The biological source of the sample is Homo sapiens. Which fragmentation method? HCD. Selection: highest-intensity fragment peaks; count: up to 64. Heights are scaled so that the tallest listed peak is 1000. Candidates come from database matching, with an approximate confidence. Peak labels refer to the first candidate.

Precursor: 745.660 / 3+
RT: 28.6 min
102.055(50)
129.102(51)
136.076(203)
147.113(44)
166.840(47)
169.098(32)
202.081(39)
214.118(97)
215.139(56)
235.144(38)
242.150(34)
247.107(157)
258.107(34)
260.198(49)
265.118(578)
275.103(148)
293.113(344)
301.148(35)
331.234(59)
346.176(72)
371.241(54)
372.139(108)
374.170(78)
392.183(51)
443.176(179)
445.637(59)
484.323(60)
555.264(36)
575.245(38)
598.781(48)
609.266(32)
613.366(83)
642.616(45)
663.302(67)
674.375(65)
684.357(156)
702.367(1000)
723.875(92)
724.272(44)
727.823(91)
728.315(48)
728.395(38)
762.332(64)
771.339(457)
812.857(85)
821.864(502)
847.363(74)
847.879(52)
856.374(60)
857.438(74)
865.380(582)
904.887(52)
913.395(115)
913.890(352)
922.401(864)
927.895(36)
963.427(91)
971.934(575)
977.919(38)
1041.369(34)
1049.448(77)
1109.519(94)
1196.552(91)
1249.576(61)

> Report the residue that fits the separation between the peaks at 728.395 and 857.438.
Subtraction gives 129.043, which matches the residue mass of glutamate (E) (129.043).

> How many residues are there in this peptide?
19 residues long.

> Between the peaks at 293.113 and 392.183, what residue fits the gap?
Gap of 99.070 observed, consistent with residue mass 99.068 for valine (V).

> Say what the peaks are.
215.139: y2; 371.241: y3; 484.323: y4; 613.366: y5; 728.395: y6; 857.438: y7; 1109.519: y9; 555.264: y9++; 1196.552: y10; 598.781: y10++; 663.302: y11++; 727.823: y12++; 771.339: y13++; 821.864: y14++; 865.380: y15++; 922.401: y16++; 971.934: y17++; 293.113: b2; 392.183: b3; 762.332: y13-H2O++; 812.857: y14-H2O++; 856.374: y15-H2O++; 913.395: y16-H2O++; 913.890: y16-NH3++; 963.427: y17-NH3++; 275.103: b2-H2O; 374.170: b3-H2O; 575.245: b5-H2O; 102.055: a1; 265.118: a2; 202.081: int NS; 214.118: int VN; 136.076: imm Y

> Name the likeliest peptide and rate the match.
EYVNSTSEESHDEDEIRPV - 99%

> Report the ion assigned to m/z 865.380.
The peak at m/z 865.380 is y15++: the last 15 residues (STSEESHDEDEIRPV), charge 2+.

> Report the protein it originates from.
Outer mitochondrial transmembrane helix translocase (ATAD1, Q8NBU5), residues 313 to 331.

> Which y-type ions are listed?
y2, y3, y4, y5, y6, y7, y9, y10, y11, y12, y13, y14, y15, y16 and y17.